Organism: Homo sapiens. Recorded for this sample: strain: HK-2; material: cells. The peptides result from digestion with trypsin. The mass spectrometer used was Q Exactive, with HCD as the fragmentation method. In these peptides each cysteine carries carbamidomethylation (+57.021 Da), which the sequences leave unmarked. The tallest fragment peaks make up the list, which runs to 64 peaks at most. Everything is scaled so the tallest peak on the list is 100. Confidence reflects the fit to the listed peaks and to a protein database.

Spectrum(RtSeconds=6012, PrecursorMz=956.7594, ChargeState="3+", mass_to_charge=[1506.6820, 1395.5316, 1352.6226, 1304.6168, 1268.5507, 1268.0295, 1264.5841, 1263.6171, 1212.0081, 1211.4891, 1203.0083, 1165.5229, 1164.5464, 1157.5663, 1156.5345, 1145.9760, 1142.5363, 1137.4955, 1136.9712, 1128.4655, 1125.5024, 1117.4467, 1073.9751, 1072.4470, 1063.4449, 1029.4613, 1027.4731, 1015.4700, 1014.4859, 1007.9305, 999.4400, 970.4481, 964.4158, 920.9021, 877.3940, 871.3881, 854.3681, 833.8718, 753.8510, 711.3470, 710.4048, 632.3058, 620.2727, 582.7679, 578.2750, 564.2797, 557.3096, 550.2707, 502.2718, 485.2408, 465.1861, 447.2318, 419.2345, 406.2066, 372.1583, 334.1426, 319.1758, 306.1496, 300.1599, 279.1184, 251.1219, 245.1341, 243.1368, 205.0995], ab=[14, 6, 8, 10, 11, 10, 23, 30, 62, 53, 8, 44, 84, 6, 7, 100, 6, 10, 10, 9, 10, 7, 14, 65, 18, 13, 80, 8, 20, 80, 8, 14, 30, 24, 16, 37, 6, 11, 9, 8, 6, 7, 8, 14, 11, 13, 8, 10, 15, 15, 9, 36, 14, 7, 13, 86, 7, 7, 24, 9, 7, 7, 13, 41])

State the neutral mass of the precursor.
2867.256 Da, i.e. (m/z − 1.00728) × 3.

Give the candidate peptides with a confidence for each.
FGELMFESSSSCGWVHGVCFSASGSR
Chance of being right: 0.99

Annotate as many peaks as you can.
- y3+ +GSR, 319.1758
- y4+ +S, 406.2066
- y6+ +SA, 564.2797
- y7+ +F, 711.3470
- y8+ +C, 871.3881
- y9+ +V, 970.4481
- y10+ +G, 1027.4731
- y11+ +H, 1164.5464
- y11++, 582.7679
- y12+ +V, 1263.6171
- y12++, 632.3058
- y14+ +GW, 1506.6820
- y14++, 753.8510
- y15++ +C, 833.8718
- y16++ +S, 877.3940
- y17++ +S, 920.9021
- y18++ +S, 964.4158
- y19++ +S, 1007.9305
- y20++ +E, 1072.4470
- y21++ +F, 1145.9760
- y22++ +M, 1211.4891
- y23++ +L, 1268.0295
- b2+ +FG, 205.0995
- b3+ +E, 334.1426
- b4+ +L, 447.2318
- b5+ +M, 578.2750
- b7+ +FE, 854.3681
- b18++, 999.4400
- y20-H2O++, 1063.4449
- y21-H2O++, 1136.9712
- y21-NH3++, 1137.4955
- y22-NH3++, 1203.0083
- a3+, 306.1496
- a4+, 419.2345
- a5+, 550.2707
- int(EL), 243.1368
- int(LM), 245.1341
- int(MF-CO), 251.1219
- int(MF), 279.1184
- int(GEL), 300.1599

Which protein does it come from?
Actin-related protein 2/3 complex subunit 1B (ARPC1B, O15143), residues 191 to 216.

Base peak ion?
Identity of m/z 1145.9760: y21++ - the last 21 residues (FESSSSCGWVHGVCFSASGSR), charge 2+.